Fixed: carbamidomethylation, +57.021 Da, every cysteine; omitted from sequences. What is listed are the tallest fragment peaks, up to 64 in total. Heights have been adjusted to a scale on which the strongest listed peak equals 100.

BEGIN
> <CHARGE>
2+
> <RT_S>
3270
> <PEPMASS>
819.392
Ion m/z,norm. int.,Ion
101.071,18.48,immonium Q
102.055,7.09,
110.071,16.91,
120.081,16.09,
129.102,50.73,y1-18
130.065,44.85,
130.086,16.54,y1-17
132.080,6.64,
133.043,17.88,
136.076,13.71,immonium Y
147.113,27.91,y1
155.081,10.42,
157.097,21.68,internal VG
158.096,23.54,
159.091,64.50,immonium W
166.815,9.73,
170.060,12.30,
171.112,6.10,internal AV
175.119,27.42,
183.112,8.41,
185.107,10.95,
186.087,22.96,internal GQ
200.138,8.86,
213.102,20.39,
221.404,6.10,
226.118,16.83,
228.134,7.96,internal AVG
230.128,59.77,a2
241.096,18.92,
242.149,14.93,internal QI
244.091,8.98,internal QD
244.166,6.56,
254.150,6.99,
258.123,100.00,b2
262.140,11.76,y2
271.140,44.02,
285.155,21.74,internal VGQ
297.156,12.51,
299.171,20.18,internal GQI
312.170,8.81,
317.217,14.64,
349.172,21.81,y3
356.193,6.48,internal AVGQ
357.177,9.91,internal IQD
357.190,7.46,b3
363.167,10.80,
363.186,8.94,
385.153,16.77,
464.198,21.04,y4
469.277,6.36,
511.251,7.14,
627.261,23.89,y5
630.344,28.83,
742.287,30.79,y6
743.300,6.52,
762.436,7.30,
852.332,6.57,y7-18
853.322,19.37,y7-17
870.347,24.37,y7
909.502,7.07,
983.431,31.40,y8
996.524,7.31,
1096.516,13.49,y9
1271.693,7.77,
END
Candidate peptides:
* WAVGQIIQDYDSDK (99%)
Formula: C73H108N18O25
Intensity explained: 59%
From protein: Copine-2 (CPNE2, Q96FN4)
Protein positions: 343-356
Organism: Homo sapiens
Observed mass: 1636.769 Da
Order taken from the database: W1-A2, G4-Q5

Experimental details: The sample under study is from Homo sapiens. Conditions of this sample: clinical group: histologically normal; time: adult; material: monocytes; extract: basic reversed-phase peptide fractionation; method: basic reversed-phase fractionation, LTQ Orbitrap Velos; fraction: 12. Peptides were fragmented with HCD.